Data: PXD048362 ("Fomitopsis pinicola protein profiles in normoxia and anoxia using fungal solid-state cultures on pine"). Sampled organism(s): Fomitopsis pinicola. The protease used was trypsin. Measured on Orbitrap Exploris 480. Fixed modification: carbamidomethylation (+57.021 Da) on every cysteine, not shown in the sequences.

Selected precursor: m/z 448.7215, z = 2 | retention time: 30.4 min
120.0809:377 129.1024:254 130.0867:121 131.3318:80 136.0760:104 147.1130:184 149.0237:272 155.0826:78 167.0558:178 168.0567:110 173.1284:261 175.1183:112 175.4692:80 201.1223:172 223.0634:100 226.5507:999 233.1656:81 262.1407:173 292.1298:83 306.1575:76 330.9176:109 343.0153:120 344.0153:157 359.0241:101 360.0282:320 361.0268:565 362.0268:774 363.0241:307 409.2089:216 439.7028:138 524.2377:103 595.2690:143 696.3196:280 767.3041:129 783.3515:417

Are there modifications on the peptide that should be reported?
No.

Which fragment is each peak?
147.1130: y(1), 262.1407: y(2), 409.2089: y(3), 524.2377: y(4), 595.2690: y(5), 696.3196: y(6), 783.3515: y(7), 201.1223: b(2), 129.1024: y(1)-H2O, 130.0867: y(1)-NH3, 173.1284: a(2), 120.0809: imm(F)

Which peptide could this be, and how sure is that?
1. LSTADFDK - firm